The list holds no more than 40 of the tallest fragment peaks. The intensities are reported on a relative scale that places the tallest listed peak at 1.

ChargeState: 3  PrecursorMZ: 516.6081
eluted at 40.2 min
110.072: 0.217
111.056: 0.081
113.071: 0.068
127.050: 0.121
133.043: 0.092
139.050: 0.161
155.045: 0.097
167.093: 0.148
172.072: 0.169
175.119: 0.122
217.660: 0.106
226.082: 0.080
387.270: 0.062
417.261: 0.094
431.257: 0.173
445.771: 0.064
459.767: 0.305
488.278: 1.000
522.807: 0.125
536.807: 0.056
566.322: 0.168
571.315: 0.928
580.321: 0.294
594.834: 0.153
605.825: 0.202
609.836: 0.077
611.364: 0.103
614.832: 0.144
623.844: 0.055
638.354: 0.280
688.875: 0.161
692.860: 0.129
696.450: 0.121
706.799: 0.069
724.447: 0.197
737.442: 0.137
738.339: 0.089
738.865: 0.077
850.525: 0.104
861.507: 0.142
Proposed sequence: GNTSGSH(cam)IVNHLVR [0.90]
Chemical formula: C64H106N24O21; Calculated mass: 1546.7964 Da; Error: +3.9 ppm; Intensity explained: 26%; Backbone bonds with an ion: 9 of 13; Protein: Regulator of nonsense transcripts 1 (UPF1, Q92900); Protein positions: 149-162; Order taken from the database: G1-N2, V9-H11, L12-V13
Matched peaks: 110.072 (Imm-H), 155.045 (b2-NH3+), 172.072 (b2+), 175.119 (y1+), 387.270 (y3+), 522.807 (y8++), 566.322 (y9++), 594.834 (y10++), 638.354 (y11++), 688.875 (y12++), 737.442 (y6+), 850.525 (y7+)

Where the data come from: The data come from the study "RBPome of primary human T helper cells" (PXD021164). Species sampled: Homo sapiens. Recorded for this sample: material: CD4+ T helper cells (TH0 culture); treatment: UV crosslinking; extract: oligo-dT RNA interactome capture eluate, RNase treated. Protein digestion was performed with trypsin. The peptide ions were fragmented by HCD; the mass spectrometer was Q Exactive HF.